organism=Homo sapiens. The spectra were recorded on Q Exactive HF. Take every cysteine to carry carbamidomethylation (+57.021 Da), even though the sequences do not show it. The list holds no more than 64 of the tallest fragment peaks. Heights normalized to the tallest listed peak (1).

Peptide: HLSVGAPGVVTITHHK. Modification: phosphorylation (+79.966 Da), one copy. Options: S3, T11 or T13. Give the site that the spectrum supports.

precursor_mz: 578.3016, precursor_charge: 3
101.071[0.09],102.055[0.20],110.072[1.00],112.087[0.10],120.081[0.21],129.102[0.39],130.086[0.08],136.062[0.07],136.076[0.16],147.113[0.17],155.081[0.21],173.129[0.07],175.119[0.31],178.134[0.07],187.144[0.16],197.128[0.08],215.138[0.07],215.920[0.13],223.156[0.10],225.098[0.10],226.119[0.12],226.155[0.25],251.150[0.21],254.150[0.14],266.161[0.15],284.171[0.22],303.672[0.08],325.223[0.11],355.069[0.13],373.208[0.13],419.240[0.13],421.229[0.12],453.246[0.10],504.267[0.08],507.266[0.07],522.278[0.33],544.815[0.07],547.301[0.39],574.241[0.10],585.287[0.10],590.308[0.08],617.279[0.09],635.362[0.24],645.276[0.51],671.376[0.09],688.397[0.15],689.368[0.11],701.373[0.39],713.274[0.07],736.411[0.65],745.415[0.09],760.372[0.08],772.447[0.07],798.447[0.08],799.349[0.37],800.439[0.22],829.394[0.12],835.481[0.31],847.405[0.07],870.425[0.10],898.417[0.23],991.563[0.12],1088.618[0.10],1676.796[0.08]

For b6 at 645.276, y6 at 736.411 and y7 at 835.481, S3 gives a match and placement on T11 gives none. Fits S3, not T13: y4 at 522.278, b6 at 645.276 and y6 at 736.411. Site: S3. Peptide: HLS[+79.9663]VGAPGVVTITHHK.

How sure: confident
Matched peaks: 110.072 = H immonium, 736.411 = y6, 645.276 = b6, 129.102 = y1-H2O, 547.301 = b6-H3PO4, 701.373 = b8-H3PO4, 799.349 = b8, 522.278 = y4, 835.481 = y7, 635.362 = y5, 898.417 = b9, 284.171 = y2, 800.439 = b9-H3PO4, 251.150 = b2, 155.081 = internal-PG, 147.113 = y1, 187.144 = internal-TI-CO, 266.161 = y2-H2O, 254.150 = internal-PGV, 419.240 = b4-H3PO4, 991.563 = y9, 421.229 = y3, 226.119 = internal-GAP, 453.246 = internal-TITH, 574.241 = b5, 223.156 = a2, 870.425 = a9, 1088.618 = y10, 617.279 = a6, 130.086 = y1-NH3, 197.128 = internal-TI-H2O, 504.267 = y4-H2O, 544.815 = y10 2+, 215.138 = internal-TI